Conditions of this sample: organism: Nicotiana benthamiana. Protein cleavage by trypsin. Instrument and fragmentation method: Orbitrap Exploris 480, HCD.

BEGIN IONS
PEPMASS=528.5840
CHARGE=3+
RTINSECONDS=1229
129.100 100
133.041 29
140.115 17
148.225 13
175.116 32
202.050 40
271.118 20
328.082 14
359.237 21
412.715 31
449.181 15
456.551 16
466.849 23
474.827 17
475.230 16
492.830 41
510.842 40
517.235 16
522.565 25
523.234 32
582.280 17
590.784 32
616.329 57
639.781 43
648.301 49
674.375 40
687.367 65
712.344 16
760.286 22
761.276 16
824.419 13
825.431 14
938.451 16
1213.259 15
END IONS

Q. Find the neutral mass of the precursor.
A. The expression (m/z − 1.00728) × 3 evaluates to 1582.730 Da.

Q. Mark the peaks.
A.
m/z 175.116: y_1 +R
m/z 359.237: y_3 +AL
m/z 616.329: y_5 +QE
m/z 687.367: y_6 +A
m/z 824.419: y_7 +H
m/z 412.715: y_7 2+
m/z 938.451: y_8 +N
m/z 590.784: y_11 2+ +GNA
m/z 648.301: y_12 2+ +D
m/z 712.344: y_13 2+ +K
m/z 475.230: y_13 3+
m/z 760.286: b_7
m/z 449.181: b_8 2+ +H
m/z 582.280: y_11-NH3 2+
m/z 639.781: y_12-NH3 2+
m/z 271.118: b_2-H2O
m/z 133.041: a_1
m/z 522.565: precursor-H2O 3+

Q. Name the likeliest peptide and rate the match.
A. C(+57.02)KDGNANHAQEALR, secure, 99%